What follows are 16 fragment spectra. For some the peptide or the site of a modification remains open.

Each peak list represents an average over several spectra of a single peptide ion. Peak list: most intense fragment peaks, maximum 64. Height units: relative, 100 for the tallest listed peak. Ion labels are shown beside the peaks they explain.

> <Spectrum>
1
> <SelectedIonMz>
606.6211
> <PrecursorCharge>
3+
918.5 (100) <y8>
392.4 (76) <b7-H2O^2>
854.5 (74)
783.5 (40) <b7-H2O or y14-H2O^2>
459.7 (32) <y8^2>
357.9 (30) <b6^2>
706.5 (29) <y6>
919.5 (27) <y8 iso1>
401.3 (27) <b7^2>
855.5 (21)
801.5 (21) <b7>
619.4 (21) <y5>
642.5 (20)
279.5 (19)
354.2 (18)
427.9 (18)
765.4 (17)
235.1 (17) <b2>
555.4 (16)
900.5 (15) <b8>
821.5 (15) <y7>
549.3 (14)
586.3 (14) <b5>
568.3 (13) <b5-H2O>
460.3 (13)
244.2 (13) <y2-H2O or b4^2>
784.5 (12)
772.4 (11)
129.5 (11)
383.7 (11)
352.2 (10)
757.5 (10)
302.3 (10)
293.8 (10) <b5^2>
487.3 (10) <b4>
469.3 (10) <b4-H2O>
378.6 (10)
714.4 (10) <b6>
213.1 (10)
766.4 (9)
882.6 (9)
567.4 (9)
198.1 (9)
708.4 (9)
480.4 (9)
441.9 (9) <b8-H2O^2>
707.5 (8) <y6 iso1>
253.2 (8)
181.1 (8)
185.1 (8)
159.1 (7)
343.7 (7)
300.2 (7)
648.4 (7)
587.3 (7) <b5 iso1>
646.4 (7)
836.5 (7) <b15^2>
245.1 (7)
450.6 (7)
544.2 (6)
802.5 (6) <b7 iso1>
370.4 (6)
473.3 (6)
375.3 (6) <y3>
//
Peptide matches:
1. HPHDVQSVPDSPM(ox)LDK | high
Theoretical neutral mass: 1816.8414 Da
Order not fixed by the main ion series: H1-P2, H3-D4, P12-M13, L14-D15

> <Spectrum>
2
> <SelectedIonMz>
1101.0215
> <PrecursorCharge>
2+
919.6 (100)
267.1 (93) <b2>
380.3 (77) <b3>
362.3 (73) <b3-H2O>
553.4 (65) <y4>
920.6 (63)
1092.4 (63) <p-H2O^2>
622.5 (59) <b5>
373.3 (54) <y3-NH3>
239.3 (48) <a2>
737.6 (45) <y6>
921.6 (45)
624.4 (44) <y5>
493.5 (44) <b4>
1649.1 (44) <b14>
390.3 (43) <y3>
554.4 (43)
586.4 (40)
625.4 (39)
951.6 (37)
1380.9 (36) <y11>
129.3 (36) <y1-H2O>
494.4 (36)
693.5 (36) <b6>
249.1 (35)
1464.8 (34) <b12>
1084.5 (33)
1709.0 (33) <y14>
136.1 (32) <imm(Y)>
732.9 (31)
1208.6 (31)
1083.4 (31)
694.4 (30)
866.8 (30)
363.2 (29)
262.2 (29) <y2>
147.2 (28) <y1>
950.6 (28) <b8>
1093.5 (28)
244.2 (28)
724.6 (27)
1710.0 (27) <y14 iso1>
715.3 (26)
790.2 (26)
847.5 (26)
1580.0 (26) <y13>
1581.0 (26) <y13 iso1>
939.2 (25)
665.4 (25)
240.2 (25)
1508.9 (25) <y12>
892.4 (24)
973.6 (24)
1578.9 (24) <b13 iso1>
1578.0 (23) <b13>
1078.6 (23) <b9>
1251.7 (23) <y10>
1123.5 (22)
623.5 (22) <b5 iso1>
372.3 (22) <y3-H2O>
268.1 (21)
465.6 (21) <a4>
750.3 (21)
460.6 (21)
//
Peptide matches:
1. HELLEAQEQEQQ(deam)LAYQDK | low
2. HELLEAQEQEQ(deam)QLAYQDK | very low
3. HELLEAQEQ(deam)EQQLAYQDK | very low
Localization is not certain.

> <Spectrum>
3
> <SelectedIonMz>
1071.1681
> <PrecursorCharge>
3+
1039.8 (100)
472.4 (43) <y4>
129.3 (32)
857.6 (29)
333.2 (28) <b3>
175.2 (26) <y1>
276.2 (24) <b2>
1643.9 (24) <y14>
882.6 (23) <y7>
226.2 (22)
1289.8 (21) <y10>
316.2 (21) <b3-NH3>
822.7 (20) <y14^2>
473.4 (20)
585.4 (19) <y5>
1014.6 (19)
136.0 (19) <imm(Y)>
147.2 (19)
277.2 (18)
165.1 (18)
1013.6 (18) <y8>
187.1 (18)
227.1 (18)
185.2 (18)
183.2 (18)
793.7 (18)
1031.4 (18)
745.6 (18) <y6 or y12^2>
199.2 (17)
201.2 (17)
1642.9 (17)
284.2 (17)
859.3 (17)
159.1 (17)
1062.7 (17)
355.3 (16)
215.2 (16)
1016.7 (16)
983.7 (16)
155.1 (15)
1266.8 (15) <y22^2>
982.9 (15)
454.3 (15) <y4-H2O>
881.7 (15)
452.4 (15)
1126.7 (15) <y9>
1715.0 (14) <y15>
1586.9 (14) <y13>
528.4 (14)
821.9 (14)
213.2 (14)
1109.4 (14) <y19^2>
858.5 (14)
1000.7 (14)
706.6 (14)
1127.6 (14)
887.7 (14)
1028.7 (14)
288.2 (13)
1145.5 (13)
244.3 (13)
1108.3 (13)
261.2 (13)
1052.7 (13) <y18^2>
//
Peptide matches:
1. FQGFTVDEALM(ox)EIAGPQ(deam)AYLMHC(cam)LPAER | high
Theoretical neutral mass: 3210.4824 Da
Order not fixed by the main ion series: F1-Q2, F4-V6, D7-A9, M11-I13, P16-A18, H22-C23, P25-E27

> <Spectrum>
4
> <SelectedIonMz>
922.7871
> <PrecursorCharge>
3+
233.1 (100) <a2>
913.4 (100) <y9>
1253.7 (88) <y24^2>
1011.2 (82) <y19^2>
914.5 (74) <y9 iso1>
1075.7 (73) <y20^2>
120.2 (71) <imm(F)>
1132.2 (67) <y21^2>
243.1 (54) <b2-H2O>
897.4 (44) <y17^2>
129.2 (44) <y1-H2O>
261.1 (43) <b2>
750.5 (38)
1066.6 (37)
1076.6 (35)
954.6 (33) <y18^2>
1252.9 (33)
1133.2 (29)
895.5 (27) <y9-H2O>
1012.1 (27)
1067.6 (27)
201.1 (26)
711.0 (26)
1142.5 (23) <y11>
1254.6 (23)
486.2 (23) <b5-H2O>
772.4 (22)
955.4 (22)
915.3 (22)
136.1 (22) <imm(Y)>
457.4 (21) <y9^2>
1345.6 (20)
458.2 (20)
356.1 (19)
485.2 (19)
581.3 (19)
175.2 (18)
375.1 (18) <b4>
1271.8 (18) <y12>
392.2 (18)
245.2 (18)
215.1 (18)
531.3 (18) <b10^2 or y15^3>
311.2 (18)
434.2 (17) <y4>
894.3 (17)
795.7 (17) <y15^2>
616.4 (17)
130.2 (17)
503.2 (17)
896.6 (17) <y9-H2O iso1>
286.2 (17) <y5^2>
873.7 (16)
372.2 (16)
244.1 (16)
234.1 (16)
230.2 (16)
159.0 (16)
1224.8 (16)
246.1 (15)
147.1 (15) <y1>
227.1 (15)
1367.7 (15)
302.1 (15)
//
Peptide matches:
1. FLGGQ(deam)LELDSDGYVETKPGSTHTSVK | high
Theoretical neutral mass: 2765.3396 Da
Order not fixed by the main ion series: F1-L2, S10-D11, G12-V14, T16-K17, P18-T21, T23-V25

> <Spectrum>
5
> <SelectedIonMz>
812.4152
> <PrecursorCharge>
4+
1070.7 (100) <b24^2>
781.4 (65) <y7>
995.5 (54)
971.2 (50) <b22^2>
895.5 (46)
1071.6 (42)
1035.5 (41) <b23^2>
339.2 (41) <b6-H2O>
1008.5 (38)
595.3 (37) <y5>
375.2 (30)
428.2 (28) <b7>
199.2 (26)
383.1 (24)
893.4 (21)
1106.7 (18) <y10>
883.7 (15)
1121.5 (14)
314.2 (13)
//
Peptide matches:
1. GGGGGAAASGDGHEDLARPPPLQ(deam)AVLLADSFTLK | low

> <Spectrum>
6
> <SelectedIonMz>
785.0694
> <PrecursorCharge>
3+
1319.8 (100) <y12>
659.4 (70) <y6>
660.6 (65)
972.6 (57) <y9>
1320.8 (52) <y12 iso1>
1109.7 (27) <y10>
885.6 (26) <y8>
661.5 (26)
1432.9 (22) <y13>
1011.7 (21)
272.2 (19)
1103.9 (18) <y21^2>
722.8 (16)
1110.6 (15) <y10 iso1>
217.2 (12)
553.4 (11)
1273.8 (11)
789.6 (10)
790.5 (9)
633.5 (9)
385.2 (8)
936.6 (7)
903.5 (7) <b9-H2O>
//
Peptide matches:
1. FGGASSDWILPLHSLLGPSDQR | fairly high
Theoretical neutral mass: 2352.1862 Da
Order not fixed by the main ion series: G2-I9, P11-L12, G17-R22

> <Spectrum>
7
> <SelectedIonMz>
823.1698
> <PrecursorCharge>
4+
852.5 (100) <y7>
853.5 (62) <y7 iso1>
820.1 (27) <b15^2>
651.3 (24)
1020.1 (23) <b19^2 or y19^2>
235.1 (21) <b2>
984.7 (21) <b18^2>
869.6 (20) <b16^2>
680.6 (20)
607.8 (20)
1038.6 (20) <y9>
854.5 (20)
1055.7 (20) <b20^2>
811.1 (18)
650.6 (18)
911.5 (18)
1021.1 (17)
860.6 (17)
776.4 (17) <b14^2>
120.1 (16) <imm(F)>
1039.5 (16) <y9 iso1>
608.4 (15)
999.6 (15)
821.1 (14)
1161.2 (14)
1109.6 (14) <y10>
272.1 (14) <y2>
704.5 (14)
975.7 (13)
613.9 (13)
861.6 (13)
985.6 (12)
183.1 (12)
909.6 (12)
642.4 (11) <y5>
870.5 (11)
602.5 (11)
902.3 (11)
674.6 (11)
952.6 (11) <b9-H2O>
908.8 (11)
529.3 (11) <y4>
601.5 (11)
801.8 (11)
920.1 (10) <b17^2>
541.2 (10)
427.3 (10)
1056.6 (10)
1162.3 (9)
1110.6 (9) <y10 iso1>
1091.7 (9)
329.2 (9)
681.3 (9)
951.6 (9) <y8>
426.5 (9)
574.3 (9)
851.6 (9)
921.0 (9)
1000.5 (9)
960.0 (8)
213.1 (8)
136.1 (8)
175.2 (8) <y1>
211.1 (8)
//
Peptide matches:
1. HPAM(ox)GLFLSHSGWNSVTEAAAASVPLLAWPR | medium
2. HPAMGLFLSHSGW(ox)NSVTEAAAASVPLLAWPR | very low
Localization is not certain.

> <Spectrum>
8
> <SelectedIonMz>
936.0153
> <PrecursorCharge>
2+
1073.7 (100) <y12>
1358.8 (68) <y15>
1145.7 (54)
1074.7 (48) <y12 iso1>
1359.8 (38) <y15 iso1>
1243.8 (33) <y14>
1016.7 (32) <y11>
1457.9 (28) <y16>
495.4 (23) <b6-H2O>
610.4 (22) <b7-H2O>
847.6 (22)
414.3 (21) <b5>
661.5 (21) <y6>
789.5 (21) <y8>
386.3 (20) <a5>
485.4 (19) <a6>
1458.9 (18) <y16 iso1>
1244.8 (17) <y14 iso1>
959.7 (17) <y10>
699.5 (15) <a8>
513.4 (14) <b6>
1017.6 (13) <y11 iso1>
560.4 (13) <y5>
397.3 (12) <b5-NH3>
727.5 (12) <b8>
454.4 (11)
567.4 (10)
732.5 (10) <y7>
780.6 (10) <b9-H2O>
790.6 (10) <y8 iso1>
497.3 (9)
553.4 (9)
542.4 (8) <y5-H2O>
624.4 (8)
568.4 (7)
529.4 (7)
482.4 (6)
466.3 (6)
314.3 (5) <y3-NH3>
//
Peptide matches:
1. GVGSLVDVAGGLGGATQTIAK | high
Theoretical neutral mass: 1870.0160 Da
Order not fixed by the main ion series: G1-L5, L12-G13, Q17-K21

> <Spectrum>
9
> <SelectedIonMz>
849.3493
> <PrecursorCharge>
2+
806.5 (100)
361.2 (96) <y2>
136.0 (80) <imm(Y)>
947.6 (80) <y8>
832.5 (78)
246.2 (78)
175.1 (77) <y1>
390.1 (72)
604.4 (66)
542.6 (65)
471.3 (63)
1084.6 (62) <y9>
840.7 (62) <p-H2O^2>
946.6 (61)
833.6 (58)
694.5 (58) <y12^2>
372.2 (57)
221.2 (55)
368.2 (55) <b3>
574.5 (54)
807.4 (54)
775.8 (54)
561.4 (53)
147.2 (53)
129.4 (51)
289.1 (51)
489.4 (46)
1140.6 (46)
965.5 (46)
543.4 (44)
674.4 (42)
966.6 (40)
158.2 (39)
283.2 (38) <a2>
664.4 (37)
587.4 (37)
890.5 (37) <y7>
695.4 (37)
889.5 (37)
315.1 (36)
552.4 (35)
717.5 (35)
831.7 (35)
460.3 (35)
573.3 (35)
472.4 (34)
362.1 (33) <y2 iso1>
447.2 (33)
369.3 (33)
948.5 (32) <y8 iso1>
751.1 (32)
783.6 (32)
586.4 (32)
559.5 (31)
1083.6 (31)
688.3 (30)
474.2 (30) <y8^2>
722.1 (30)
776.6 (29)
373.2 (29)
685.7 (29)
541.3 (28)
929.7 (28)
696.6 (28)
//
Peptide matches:
1. FYGMDHGGGYHN(deam)WR | high
Theoretical neutral mass: 1696.6841 Da
Order not fixed by the main ion series: F1-Y2, M4-D5, G8-N12

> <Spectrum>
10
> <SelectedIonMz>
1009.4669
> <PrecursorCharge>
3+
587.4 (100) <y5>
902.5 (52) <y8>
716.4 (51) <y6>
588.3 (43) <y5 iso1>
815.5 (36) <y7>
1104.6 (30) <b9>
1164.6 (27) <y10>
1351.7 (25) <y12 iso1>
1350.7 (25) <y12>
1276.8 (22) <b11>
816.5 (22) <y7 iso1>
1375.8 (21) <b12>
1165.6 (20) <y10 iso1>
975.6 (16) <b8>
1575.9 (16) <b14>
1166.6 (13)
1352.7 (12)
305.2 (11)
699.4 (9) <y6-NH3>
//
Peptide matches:
1. IRGLDKEYEGN(deam)VEATGEDFSVEPADER | fairly high
Theoretical neutral mass: 3025.3789 Da
Order not fixed by the main ion series: I1-Y8, G10-N11, E13-A14, G16-E17, D18-F19, P23-R27

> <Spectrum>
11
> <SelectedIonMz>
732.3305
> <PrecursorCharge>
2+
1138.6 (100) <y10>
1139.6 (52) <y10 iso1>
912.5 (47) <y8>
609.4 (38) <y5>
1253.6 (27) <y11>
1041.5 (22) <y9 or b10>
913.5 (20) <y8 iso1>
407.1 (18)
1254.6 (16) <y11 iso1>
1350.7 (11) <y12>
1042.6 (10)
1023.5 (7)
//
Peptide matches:
1. IPDPESTDN(deam)AEFK | high
Theoretical neutral mass: 1462.6464 Da
Order not fixed by the main ion series: P4-E5, S6-D8, N9-K13

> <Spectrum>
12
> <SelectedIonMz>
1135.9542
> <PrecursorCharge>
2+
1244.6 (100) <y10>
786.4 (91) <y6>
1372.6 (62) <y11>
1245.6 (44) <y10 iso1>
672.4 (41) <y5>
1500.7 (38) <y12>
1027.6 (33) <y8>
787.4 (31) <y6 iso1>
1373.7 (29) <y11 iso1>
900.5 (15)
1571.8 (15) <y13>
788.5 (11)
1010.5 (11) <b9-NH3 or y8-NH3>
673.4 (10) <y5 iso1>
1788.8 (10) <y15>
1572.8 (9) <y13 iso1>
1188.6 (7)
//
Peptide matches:
1. FGDYC(cam)GAQQGC(cam)QINYSSC(cam)R | fairly high
Theoretical neutral mass: 2269.8939 Da
Order not fixed by the main ion series: F1-Y4, C5-G6, G10-C11, Q12-I13, Y15-R19

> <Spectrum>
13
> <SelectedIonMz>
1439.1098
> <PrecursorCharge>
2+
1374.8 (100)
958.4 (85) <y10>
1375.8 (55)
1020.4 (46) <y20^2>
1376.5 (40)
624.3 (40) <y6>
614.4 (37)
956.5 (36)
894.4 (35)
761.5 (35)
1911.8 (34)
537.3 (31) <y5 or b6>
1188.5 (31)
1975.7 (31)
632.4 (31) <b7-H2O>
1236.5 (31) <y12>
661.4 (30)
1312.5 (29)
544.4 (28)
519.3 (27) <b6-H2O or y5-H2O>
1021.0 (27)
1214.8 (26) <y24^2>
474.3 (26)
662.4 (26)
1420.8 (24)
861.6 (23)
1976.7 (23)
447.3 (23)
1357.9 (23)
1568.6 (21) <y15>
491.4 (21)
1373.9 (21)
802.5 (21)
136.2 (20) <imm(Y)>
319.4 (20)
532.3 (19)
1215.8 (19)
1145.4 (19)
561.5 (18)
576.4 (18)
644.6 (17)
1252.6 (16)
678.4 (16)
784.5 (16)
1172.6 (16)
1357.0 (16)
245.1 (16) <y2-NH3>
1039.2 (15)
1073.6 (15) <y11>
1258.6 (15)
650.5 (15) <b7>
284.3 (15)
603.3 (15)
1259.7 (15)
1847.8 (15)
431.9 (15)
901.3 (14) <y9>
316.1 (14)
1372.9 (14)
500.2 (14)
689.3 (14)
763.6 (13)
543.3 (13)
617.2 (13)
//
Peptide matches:
1. GTYGASLSTPGM(ox)GLQGM(ox)YDGGGYSM(ox)AGSR | fairly high
Theoretical neutral mass: 2876.2051 Da
Order not fixed by the main ion series: G1-A5, S6-L7, S8-T9, P10-L14, Q15-M17, G21-Y23, S24-R29

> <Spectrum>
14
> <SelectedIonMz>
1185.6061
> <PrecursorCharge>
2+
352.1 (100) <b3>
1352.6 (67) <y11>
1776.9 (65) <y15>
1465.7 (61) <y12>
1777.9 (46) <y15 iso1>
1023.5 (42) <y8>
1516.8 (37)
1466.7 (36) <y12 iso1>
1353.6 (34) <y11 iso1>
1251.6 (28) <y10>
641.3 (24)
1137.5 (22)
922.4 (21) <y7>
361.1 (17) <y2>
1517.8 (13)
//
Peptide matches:
1. GFFIEPTIITDITTSMEIWR | fairly high
Theoretical neutral mass: 2369.1977 Da
Order not fixed by the main ion series: G1-F3, I4-E5, P6-I8, D11-I12, T14-I18, W19-R20

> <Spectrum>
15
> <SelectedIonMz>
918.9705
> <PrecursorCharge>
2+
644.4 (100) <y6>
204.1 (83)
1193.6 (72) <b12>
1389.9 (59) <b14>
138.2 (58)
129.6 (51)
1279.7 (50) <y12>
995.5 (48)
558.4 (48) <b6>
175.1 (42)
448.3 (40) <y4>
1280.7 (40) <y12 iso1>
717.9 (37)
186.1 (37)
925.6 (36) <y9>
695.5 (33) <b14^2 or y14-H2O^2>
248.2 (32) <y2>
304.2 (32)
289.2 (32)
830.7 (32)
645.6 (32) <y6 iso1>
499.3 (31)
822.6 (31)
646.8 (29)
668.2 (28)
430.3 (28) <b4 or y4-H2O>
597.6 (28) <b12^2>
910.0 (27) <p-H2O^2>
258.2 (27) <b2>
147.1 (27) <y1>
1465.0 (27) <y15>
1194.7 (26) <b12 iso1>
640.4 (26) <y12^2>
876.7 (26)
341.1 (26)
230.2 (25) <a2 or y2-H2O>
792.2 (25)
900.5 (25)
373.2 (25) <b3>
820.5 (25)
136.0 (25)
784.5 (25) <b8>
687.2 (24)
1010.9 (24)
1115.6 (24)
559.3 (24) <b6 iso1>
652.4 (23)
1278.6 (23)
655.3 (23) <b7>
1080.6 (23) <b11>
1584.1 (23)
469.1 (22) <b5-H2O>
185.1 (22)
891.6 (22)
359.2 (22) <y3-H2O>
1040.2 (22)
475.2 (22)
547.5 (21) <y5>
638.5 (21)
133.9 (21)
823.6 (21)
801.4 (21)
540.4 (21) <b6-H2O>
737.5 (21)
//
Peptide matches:
1. KEN(deam)GGAPEQPALPVAETK | high
Theoretical neutral mass: 1835.9265 Da
Order not fixed by the main ion series: K1-E2, G4-A6, P10-A11, A15-E16

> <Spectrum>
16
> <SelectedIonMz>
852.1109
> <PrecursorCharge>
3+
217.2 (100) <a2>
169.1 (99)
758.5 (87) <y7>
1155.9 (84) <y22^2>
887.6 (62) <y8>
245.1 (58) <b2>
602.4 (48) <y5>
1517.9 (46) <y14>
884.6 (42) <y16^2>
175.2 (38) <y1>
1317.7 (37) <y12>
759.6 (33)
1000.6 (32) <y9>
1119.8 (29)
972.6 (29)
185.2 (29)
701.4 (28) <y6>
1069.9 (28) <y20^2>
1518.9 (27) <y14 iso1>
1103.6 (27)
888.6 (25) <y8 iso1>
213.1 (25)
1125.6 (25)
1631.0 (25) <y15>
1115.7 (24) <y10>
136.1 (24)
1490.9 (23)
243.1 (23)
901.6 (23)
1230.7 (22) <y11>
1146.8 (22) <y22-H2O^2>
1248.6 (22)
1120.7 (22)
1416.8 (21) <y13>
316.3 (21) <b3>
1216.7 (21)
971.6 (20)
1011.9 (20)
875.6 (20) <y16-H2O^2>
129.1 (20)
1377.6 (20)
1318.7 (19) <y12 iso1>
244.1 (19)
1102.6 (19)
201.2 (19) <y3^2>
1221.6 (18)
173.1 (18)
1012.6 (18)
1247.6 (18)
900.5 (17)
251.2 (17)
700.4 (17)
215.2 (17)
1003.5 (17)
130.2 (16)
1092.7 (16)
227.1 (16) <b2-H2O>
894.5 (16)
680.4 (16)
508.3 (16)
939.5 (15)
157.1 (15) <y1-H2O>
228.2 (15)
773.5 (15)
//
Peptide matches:
1. IMATN(deam)GVVHLTVSDDLEGVSNILR | high
Theoretical neutral mass: 2553.3109 Da
Order not fixed by the main ion series: I1-M2, N5-V8, S20-N21

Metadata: The sample material stems from Zea mays. Note that fragmentation was by HCD. Expect fragment mass errors of up to 0.5 m/z.